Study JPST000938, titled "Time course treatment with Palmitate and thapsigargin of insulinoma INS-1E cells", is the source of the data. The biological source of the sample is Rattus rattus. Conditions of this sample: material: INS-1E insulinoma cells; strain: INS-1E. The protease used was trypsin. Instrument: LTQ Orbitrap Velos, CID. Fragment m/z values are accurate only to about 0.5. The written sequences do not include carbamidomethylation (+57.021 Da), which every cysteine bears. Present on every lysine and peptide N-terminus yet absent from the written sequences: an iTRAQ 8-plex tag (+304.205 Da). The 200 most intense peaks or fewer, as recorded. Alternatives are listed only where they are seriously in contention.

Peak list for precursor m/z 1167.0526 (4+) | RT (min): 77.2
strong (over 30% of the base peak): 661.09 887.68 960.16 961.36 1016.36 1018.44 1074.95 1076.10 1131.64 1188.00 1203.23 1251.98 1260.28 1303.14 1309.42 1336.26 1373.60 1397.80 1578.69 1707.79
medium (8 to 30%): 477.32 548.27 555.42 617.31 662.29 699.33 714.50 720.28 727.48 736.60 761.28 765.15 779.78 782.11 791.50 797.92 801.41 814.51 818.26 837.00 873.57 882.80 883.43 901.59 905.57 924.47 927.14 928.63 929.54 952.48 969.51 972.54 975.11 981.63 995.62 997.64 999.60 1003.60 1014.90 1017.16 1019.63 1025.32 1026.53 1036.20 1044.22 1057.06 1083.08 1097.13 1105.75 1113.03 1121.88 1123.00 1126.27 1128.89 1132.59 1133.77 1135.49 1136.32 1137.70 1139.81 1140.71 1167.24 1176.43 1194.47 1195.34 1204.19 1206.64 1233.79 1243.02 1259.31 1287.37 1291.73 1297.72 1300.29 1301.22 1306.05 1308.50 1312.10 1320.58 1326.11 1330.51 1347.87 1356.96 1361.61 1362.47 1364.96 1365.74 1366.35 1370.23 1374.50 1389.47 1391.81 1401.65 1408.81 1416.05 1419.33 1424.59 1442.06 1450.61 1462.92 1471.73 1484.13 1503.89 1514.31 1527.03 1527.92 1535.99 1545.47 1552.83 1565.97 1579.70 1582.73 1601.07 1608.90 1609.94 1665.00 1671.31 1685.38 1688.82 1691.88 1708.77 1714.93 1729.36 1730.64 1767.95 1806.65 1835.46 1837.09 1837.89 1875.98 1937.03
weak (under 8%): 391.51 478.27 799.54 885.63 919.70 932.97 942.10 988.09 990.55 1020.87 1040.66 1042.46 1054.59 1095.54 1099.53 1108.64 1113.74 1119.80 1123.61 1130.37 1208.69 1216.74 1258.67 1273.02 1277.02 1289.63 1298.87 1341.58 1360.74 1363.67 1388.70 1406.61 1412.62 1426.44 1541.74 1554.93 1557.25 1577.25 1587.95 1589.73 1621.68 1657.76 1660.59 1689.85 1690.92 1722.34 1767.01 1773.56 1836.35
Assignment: STSM[Oxidation]SGFSNTEEEQTLNQLLVEMDGM[Dioxidation]GTADHVIVLASTNR 0.65; or STSM[Oxidation]SGFSNTEEEQTLNQLLVEM[Dioxidation]DGMGTADHVIVLASTNR 0.15
These differ only in where the modification sits.
Observed mass: 4664.181 Da
Peak identities, taking the likeliest candidate:
477.32 → y4
548.27 → y5
873.57 → y8
972.54 → y9
1074.95 → y20++
1251.98 → y23++
1608.90 → y29++
1216.74 → y33+++
814.51 → b5
1018.44 → b7
1320.58 → b10
1578.69 → b12
1707.79 → b13
1203.23 → b19++
1309.42 → b21++
1373.60 → b22++
661.09 → y6 or b10++
727.48 → b4 or y14++
1188.00 → y22++ or y32+++
1019.63 → b7 isotope
1579.70 → b12 isotope
1708.77 → b13 isotope